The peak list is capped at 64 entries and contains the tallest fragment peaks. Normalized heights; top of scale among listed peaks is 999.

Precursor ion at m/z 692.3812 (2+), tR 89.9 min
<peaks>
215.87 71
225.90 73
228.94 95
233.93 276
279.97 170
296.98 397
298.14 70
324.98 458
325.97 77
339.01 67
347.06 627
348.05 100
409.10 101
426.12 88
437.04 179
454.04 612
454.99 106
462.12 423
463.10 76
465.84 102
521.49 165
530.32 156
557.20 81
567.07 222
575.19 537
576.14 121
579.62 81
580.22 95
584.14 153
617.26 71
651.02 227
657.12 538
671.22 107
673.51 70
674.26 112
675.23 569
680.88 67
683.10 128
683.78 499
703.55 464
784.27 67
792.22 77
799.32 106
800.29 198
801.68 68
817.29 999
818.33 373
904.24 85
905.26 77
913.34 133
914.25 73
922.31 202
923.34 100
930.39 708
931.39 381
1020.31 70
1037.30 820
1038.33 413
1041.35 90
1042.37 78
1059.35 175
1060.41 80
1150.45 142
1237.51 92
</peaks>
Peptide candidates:
1. [-17.0265]-QNVELNKLDLSK [0.99]
Elemental formula: C60H102N16O21 | Precursor error: +5.3 ppm | Explained intensity: 72% | From protein: Ribosomal RNA large subunit methyltransferase I (rlmI, Q8XD85) | Residues: 261-272 | Species: Escherichia coli | Measured neutral mass: 1382.748 Da | Residues the ladder does not order: Q1-N2, N6-K7
Fragment annotation:
ion	m/z
y2	233.93
y3	347.06
y4	462.12
y5	575.19
y7	817.29
y7++	409.10
y8	930.39
y8++	465.84
y9	1059.35
y9++	530.32
y10++	580.22
b2	225.90
b3	324.98
b4	454.04
b5	567.07
b8	922.31
b9	1037.30
b10	1150.45
b11	1237.51
y2-H2O	215.87
y5-H2O	557.20
y7-H2O	799.32
y7-NH3	800.29
y8-NH3	913.34
y9-H2O	1041.35
b4-NH3	437.04
b7-NH3	792.22
b8-H2O	904.24
b9-NH3	1020.31
a3	296.98
a4	426.12
precursor-H2O++	683.10
b4 isotope	454.99
y4 isotope	463.10
y5 isotope	576.14
y7 isotope	818.33
y8-NH3 isotope	914.25
b8 isotope	923.34
y8 isotope	931.39
b9 isotope	1038.33
y9 isotope	1060.41

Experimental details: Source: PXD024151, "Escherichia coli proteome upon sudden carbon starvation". Source organism: Escherichia coli. The study compares the proteome of Escherichia coli in exponential growth in LB with cells that were suddenly shifted to carbon-free M9 salts for 4 hours. Each condition has two biological replicates, analysed label-free. The sample: material: cells. The protease here was trypsin. Instrument: LTQ Orbitrap Elite; fragmentation: CID. Fragment masses are of low resolution, good to about 0.5 m/z.